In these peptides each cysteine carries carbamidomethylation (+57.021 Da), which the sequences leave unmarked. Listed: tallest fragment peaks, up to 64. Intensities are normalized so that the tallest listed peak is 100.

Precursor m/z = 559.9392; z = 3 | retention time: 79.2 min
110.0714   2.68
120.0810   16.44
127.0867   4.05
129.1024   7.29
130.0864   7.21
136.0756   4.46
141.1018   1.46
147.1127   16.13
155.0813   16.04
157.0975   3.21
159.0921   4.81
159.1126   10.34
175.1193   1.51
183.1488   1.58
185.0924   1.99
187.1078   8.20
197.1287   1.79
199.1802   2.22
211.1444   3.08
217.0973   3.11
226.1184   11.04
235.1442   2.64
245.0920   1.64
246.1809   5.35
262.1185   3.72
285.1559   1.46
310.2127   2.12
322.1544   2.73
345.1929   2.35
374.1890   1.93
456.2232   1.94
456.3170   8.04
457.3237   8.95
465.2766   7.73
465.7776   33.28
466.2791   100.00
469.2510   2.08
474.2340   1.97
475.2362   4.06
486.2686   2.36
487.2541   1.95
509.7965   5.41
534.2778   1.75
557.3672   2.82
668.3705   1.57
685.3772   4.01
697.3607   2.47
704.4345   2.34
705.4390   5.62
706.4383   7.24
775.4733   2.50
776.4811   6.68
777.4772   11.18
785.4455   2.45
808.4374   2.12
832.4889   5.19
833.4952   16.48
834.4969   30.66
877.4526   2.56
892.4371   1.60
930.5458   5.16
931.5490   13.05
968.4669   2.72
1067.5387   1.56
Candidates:
- FNWYVDGVEVHNAK [90%]
Mods: none | Elemental formula: C78H108N20O22 | Calculated mass: 1676.7947 Da | Mass error: +0.6 ppm | Matched intensity: 16% | Observed mass: 1676.796 Da | Residues whose order the peaks leave open: F1-N2, W3-Y4, V5-V8, E9-V10, H11-A13
Interpreted peaks:
ion	m/z
imm H	110.0714
imm F	120.0810
y1-H2O	129.1024
y1-NH3	130.0864
imm Y	136.0756
y1	147.1127
imm W	159.0921
b2-NH3	245.0920
b2	262.1185
y4	469.2510
y10^2	534.2778
y6	697.3607
y10	1067.5387

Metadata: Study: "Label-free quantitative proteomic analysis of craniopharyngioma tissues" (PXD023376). Sample organism: Homo sapiens. Label-free proteomic comparison of the two craniopharyngioma subtypes, adamantinomatous (ACP) and papillary (PCP), using frozen tumor tissue. Six ACP and six PCP tumors were each analysed by single-run LC-MS/MS to find subtype-associated protein changes. The sample: material: tumor tissue; clinical group: papillary craniopharyngioma. The peptides come from proteins digested with trypsin. Instrument: Q Exactive Plus; fragmentation: HCD.